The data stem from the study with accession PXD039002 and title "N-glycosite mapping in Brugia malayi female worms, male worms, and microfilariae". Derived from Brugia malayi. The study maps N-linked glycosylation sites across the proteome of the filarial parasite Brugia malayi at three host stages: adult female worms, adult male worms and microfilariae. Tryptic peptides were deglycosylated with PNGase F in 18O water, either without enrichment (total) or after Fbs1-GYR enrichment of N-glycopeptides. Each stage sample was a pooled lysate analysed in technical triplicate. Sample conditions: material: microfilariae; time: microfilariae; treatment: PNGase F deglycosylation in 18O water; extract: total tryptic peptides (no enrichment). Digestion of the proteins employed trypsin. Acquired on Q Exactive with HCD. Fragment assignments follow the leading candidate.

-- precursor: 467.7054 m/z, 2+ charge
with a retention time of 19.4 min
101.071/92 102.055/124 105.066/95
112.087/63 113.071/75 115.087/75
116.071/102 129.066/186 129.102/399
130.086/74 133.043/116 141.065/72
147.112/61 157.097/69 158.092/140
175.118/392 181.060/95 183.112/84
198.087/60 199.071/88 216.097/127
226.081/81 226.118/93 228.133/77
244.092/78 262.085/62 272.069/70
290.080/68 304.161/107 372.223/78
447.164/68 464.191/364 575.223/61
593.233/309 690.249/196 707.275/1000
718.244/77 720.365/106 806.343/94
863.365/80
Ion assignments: 175.118 = y1 +R | 304.161 = y2 +E | 464.191 = y3 +C(cam) | 593.233 = y4 +E | 707.275 = y5 +N | 806.343 = y6 +V | 863.365 = y7 +G | 129.066 = b2 +AG | 228.133 = b3 +V | 158.092 = y1-NH3 | 447.164 = y3-NH3 | 575.223 = y4-H2O | 690.249 = y5-NH3 | 101.071 = a2 | 129.102 = int. GV-CO | 157.097 = int. GV | 216.097 = int. NE-CO | 226.081 = int. NE-H2O | 244.092 = int. NE | 262.085 = int. EC(cam)-CO | 272.069 = int. EC(cam)-H2O | 290.080 = int. EC(cam) | 102.055 = immonium E | 112.087 = immonium R-NH3 | 133.043 = immonium C(cam)
Peptide call: AGVNEC(cam)ER - firm, 99%
Elemental formula: C35H59N13O15S
Error: -1.3 ppm
Matched intensity: 78%
Backbone bonds with an ion: 7 of 7
Source protein: EGF-like domain containing protein (Bma-mup-4, A0A4E9F8X6)
Protein positions: 1473-1480
Taxon: Brugia malayi
Residues the ladder does not order: none